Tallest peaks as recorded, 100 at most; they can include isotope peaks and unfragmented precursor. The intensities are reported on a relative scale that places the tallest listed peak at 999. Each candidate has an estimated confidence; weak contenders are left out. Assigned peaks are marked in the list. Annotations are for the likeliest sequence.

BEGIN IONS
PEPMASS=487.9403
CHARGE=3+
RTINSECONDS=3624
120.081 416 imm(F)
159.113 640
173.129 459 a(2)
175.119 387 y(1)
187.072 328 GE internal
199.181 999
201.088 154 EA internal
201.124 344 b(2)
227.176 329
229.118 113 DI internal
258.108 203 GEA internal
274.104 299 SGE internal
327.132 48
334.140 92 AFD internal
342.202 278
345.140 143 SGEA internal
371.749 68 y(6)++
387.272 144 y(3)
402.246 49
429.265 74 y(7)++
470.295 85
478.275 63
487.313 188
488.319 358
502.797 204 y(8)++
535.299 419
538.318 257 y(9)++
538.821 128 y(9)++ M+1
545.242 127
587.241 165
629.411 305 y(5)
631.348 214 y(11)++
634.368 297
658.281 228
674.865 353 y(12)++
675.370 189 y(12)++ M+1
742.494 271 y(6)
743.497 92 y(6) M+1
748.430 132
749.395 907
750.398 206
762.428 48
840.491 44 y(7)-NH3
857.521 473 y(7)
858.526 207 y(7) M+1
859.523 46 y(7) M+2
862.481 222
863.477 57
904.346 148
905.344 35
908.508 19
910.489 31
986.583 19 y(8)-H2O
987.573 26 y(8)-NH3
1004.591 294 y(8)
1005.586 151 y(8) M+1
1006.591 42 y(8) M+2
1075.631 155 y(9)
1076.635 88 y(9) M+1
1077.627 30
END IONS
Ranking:
* LSGEAFDINKLVR (99%)
Precursor mass error: +0.2 ppm
Share of listed intensity explained: 53%
Cleavages seen: 9 of 12
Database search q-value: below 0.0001
Protein: Gem-associated protein 5 (Gemin5, Q8BX17)
Protein's organism: Mus musculus
Observed mass: 1460.799 Da
Probable second peptide in the scan: ILDVGFVGR (2+, m/z 488.28): b(2) 227.176, b(3) 342.202, y(4) 478.275, y(5) 535.299, y(6) 634.368, y(7) 749.395, y(8) 862.481

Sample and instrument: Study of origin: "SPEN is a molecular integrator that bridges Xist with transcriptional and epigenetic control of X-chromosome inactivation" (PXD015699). The specimen is from Mus musculus. The sample: material: nuclear extract; extract: GFP-trap immunoprecipitate. Proteins were proteolysed with trypsin. Data were collected with HCD fragmentation on Q Exactive HF-X.